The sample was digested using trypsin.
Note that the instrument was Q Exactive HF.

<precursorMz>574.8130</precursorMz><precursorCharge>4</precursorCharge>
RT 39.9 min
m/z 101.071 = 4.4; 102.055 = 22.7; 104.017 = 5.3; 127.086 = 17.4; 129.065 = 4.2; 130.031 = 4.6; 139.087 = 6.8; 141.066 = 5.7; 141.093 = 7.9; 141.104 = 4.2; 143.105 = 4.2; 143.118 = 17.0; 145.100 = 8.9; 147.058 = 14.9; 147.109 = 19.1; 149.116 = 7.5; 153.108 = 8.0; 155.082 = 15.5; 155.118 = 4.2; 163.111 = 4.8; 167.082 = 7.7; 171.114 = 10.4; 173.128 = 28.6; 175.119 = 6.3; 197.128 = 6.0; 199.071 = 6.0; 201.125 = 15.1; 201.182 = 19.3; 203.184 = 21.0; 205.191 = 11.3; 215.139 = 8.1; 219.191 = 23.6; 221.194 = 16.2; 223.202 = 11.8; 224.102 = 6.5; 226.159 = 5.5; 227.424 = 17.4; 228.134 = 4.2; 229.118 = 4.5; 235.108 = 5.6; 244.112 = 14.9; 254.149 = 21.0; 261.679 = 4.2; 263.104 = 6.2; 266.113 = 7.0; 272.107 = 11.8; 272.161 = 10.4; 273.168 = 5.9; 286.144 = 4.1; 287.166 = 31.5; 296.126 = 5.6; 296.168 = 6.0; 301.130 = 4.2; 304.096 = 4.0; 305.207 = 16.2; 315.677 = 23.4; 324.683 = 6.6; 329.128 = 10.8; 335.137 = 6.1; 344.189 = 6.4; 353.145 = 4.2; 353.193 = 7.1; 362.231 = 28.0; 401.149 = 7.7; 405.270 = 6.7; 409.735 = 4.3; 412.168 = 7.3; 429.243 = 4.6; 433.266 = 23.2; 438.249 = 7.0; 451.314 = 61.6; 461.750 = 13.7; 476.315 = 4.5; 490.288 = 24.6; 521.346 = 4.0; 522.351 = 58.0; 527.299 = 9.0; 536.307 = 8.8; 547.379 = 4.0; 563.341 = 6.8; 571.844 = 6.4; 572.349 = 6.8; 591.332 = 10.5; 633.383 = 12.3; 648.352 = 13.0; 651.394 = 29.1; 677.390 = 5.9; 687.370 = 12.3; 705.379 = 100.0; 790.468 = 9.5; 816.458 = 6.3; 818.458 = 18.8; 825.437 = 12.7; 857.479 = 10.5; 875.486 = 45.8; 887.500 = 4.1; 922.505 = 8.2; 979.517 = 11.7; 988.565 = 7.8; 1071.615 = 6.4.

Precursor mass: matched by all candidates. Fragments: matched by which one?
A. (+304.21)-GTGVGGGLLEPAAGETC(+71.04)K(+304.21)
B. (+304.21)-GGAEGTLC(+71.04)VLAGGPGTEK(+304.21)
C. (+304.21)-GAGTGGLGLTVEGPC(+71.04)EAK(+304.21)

C: (+304.21)-GAGTGGLGLTVEGPC(+71.04)EAK(+304.21). Ion types: b and y; matched: 3 for A, 4 for B and 18 for C.

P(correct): 90%
What each peak is: {"b6": 705.379, "y1": 451.314, "y2": 522.351, "b8": 875.486, "y3": 651.394, "b1": 362.231, "b3": 490.288, "b2": 433.266, "imm(E)": 102.055, "b7": 818.458, "GP-CO internal": 127.086, "intact tag": 305.207, "GP internal": 155.082, "y5++": 461.750, "b5": 648.352, "y4": 825.437, "y3-H2O": 633.383, "b6-H2O": 687.370, "y6": 979.517, "b4": 591.332, "b8-H2O": 857.479, "a7": 790.468, "y5": 922.505, "LT internal": 215.139, "b9": 988.565, "a4": 563.341, "a2": 405.270, "b10-H2O": 1071.615, "LT-H2O internal": 197.128, "y1++": 226.159, "VE internal": 229.118, "AG-CO internal": 101.071, "AG internal": 129.065, "GGL internal": 228.134, "y2++": 261.679, "C(+71.04)E internal": 304.096}